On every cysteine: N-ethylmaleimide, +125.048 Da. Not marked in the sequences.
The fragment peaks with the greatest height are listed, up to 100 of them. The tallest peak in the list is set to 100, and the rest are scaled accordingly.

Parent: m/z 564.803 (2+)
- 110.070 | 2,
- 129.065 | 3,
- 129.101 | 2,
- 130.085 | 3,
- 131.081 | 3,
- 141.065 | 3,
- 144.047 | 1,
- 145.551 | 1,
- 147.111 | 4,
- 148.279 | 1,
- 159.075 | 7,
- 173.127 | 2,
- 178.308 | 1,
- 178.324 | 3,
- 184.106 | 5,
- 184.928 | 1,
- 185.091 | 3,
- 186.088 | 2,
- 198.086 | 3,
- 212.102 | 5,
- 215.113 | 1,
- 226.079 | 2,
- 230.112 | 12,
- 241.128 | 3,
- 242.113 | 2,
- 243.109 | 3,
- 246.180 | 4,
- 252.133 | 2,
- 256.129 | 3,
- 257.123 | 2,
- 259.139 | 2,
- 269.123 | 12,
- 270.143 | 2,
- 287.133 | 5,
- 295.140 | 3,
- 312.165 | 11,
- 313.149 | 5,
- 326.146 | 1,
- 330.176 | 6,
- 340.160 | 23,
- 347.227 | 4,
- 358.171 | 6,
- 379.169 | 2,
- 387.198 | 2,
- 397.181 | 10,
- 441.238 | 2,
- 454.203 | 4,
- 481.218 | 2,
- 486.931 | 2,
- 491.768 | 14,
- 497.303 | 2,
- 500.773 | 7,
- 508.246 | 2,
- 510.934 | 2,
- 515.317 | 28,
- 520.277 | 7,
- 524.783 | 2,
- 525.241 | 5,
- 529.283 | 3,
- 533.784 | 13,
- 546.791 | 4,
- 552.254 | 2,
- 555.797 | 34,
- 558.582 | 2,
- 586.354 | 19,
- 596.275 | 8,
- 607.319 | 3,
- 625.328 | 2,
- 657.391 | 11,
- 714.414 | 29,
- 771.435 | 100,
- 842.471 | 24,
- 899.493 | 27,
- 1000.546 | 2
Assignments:
y1 147.111
y2 246.180
y3 347.227
y5 515.317
y6 586.354
y7 657.391
y8 714.414
y9 771.435
y10 842.471
y11 899.493
y12 1000.546
y12(2+) 500.773
y13(2+) 529.283
b2 129.065
b3 230.112
b4 287.133
b5 358.171
y1-H2O 129.101
y1-NH3 130.085
y5-H2O 497.303
y12-H2O(2+) 491.768
y13-H2O(2+) 520.277
b3-H2O 212.102
b4-H2O 269.123
b5-H2O 340.160
b6-H2O 397.181
b7-H2O 454.203
b8-H2O 525.241
b9-H2O 596.275
a4 259.139
a5 330.176
precursor-H2O(2+) 555.797
int. GT-CO 131.081
int. GT-H2O 141.065
int. GT 159.075
int. GAG 186.088
int. GAGG 243.109
int. PAT-H2O 252.133
int. AGGA 257.123
int. PAT 270.143
First choice: AGTGAGGAAPATVK, probability 0.99
Share of listed intensity explained: 82% | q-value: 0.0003 | Observed mass: 1127.591 Da | Order taken from the database: P10-A11

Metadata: Species listed for the study: Yarrowia lipolytica and Rhodotorula toruloides. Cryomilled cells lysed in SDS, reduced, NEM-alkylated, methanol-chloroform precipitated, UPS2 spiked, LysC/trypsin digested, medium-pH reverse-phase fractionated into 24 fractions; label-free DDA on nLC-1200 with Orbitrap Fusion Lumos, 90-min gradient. Sample details: strain: IFO0880; material: cells; method: label-free data-dependent acquisition, Orbitrap Fusion Lumos. Digested with trypsin. Tandem mass spectra were obtained by HCD.